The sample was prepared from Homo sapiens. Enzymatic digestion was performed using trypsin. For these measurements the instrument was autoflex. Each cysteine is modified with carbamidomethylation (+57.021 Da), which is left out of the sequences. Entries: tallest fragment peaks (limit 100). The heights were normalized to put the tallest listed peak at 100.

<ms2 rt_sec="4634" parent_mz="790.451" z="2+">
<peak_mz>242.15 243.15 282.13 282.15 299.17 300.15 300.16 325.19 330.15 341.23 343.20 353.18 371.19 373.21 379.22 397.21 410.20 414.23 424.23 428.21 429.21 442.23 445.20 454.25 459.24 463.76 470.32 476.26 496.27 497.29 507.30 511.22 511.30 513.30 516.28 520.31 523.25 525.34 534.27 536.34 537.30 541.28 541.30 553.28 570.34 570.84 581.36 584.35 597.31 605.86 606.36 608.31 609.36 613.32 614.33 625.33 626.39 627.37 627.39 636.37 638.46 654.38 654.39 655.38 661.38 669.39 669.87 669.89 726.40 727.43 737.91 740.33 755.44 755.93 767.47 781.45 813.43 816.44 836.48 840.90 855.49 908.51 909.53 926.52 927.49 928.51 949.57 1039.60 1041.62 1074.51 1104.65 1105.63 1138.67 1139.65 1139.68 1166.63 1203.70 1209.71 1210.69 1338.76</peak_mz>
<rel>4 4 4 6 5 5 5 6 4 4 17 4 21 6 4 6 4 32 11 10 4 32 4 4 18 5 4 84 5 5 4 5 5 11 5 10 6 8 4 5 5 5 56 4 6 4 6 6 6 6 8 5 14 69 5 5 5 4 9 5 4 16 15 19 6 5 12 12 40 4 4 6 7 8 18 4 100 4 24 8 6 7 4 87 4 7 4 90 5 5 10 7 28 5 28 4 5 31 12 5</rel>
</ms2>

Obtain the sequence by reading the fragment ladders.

Neutral precursor mass: 1578.887 Da, from m/z 790.451 at charge 2+.

From a start of water plus a proton (19.018), the y ions read from the C-terminal end:
y(n) 379.22: +360.20 = a gap of unknown composition
y(n) 476.26: +97.04 = P
y(n) 613.32: +137.06 = H
y(n) 726.40: +113.08 = L/I
y(n) 813.43: +87.03 = S
y(n) 926.52: +113.09 = L/I
y(n) 1039.60: +113.08 = L/I
y(n) 1138.67: +99.07 = V
y(n) 1209.71: +71.04 = A
y(n) 1338.76: +129.05 = E
How far from the last y ion to MH+? 241.13 = a gap consistent with L/I + Q

The b series is read from the N-terminus and starts from a proton (1.007):
b(n) 242.15: +241.14 = a gap consistent with L/I + Q
b(n) 371.19: +129.04 = E
b(n) 442.23: +71.04 = A
b(n) 541.30: +99.07 = V
b(n) 654.38: +113.08 = L/I
b(n) 767.47: +113.09 = L/I
b(n) 1104.65: +337.18 = a gap of unknown composition

Putting the steps together: [241.14]EAVLLSLHP[360.20]. This is not a full sequence. Read L as L or I.

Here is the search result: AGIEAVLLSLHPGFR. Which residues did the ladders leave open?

AGI accounts for the 241.14 gap (calc. 241.143).
GFR accounts for the 360.20 gap (calc. 360.191).
Whole peptide: calculated 1578.888 Da, measured 1578.887.

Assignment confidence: 99%
Peaks accounted for: y3 379.22, y4 476.26, y5 613.32, y6 726.40, y7 813.43, y8 926.52, y8(2+) 463.76, y9 1039.60, y9(2+) 520.31, y10 1138.67, y11 1209.71, y12 1338.76, y12(2+) 669.89, b3 242.15, b4 371.19, b5 442.23, b6 541.30, b7 654.38, b8 767.47, b11 1104.65, y4-NH3 459.24, y8-H2O 908.51, y9-H2O(2+) 511.30, y12-NH3(2+) 661.38, b4-H2O 353.18, b5-H2O 424.23, b7-H2O 636.37, b9-H2O 836.48, b10-H2O 949.57, a4 343.20, a5 414.23, a6 513.30, a7 626.39, parent-H2O(2+) 781.45, internal-GIE 300.16, y10 M+1 1139.68